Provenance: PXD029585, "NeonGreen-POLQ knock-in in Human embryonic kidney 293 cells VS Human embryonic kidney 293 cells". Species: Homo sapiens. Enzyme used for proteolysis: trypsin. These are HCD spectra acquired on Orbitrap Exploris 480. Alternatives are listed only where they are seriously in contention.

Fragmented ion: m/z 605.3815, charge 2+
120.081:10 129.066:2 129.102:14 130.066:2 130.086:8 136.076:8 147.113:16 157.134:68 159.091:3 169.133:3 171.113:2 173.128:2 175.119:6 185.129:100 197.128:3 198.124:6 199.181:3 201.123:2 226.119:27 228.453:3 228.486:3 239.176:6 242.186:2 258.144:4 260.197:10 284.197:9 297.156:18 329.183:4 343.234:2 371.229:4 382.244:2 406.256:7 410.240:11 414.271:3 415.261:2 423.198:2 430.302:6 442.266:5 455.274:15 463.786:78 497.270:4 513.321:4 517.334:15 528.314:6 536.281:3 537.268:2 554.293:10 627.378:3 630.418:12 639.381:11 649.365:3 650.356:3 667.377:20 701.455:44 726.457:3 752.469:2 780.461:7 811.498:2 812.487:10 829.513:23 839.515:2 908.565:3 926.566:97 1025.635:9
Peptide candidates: {"AIVPQALSGIIK": "99%"}
Chemical formula: C56H100N14O15; Precursor error: -0.7 ppm; Intensity explained: 85%; Protein match: Lysine-specific demethylase 2A (KDM2A, Q9Y2K7); Location: 940-951; Stretches of unproven order: A1-I2, G9-I10
Peak identities:
* 129.102 = y1-H2O
* 130.086 = y1-NH3
* 147.113 = y1
* 157.134 = a2
* 169.133 = VP-CO internal
* 171.113 = GI internal
* 173.128 = LS-CO internal
* 185.129 = b2
* 197.128 = VP internal
* 198.124 = PQ-CO internal
* 201.123 = LS internal
* 226.119 = PQ internal
* 242.186 = y2-H2O
* 258.144 = LSG internal
* 260.197 = y2
* 284.197 = b3
* 297.156 = PQA internal
* 329.183 = ALSG internal
* 371.229 = LSGI internal
* 406.256 = y8-H2O 2+
* 410.240 = PQAL internal
* 415.261 = y8 2+
* 430.302 = y4
* 455.274 = y9-NH3 2+
* 463.786 = y9 2+
* 497.270 = PQALS internal
* 513.321 = y10 2+
* 517.334 = y5
* 554.293 = PQALSG internal
* 630.418 = y6
* 701.455 = y7
* 752.469 = a8
* 780.461 = b8
* 811.498 = y8-H2O
* 812.487 = y8-NH3
* 829.513 = y8
* 908.565 = y9-H2O
* 926.566 = y9
* 1025.635 = y10